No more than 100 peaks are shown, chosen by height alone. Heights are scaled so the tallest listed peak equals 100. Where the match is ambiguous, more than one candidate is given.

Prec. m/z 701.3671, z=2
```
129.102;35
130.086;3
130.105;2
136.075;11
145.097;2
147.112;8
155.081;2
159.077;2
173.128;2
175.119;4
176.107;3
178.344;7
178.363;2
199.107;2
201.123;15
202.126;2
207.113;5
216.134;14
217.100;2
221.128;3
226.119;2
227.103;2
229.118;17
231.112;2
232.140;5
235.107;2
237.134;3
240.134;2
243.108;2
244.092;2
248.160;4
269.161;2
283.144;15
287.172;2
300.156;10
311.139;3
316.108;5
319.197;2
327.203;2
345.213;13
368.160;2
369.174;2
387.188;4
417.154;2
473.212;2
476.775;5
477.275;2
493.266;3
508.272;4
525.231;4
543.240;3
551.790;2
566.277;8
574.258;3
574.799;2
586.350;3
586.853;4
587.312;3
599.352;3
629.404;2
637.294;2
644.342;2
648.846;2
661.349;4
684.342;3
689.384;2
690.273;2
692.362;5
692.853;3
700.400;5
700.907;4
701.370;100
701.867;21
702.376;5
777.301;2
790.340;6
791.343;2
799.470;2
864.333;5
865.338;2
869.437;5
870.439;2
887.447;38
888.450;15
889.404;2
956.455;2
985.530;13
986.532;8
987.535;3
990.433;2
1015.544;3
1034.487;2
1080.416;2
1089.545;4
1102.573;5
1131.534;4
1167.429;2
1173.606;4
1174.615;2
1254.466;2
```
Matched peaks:
y9: 887.447
y1-H2O: 129.102
b2: 229.118
a2: 201.123
y9 isotope: 888.450
y3: 345.213
b3: 300.156
y1: 147.112
y11: 1102.573
y9-H2O: 869.437
prec-H2O++: 692.362
b4: 387.188
y7: 661.349
y2: 248.160
y10++: 508.272
y12: 1173.606
prec-NH3++: 692.853
y10: 1015.544
y1-NH3: 130.086
internal-PEGTGT: 543.240
y12++: 587.312
y9-H2O isotope: 870.439
y12 isotope: 1174.615
internal-ASK: 287.172
y1-H2O isotope: 130.105
b10: 956.455
y3-H2O: 327.203
internal-ASK-H2O: 269.161
a2 isotope: 202.126
b4-H2O: 369.174
y11++: 551.790
Potential peptides:
  DLASKPEGTGTPTK (confident, 99%)
PTMs: none | Formula: C59H100N16O23 | Mass error: +3.5 ppm | Matched intensity: 38% | Bond coverage: 9 of 13 | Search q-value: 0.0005 | Observed mass: 1400.720 Da | Specificity: one end was not made by the enzyme

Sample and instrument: The sample under study is from Arabidopsis thaliana. Recorded for this sample: material: whole seedlings; time: 11 days old. Protein cleavage by trypsin. These are HCD spectra acquired on Orbitrap Fusion Lumos.